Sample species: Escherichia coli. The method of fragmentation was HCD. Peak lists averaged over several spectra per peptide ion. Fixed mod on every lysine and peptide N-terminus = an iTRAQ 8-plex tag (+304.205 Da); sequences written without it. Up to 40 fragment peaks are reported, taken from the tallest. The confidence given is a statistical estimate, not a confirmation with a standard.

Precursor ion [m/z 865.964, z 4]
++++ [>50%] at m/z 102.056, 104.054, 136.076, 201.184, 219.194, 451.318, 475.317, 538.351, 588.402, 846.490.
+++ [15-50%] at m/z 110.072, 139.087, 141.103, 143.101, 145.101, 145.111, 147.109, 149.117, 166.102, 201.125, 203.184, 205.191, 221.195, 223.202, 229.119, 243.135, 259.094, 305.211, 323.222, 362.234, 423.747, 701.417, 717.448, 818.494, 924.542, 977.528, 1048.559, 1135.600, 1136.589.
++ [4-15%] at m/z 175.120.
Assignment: GLIEEMASAYEDPKEVIEFYSK (99%)
Mods: only the fixed ones
Elemental formula: C136[13C]21H246N33[15N]3O48S
Matched intensity: 66%
Bonds covered: 13 of 21
Source protein: Trigger factor (tig, P0A850)
Order not shown by the fragments: A9-D12, P13-E15, V16-F19
Annotation: 451.318 = y1, 538.351 = y2, 701.417 = y3, 924.542 = y10 2+, 362.234 = b1, 475.317 = b2, 588.402 = b3, 717.448 = b4, 846.490 = b5, 977.528 = b6, 1048.559 = b7, 1135.600 = b8, 1136.589 = b15 2+, 818.494 = a5, 201.125 = internal-EV-CO, 229.119 = internal-EV, 243.135 = internal-IE, 259.094 = internal-EE, 102.056 = E immonium, 104.054 = M immonium, 136.076 = Y immonium, 305.211 = cleaved tag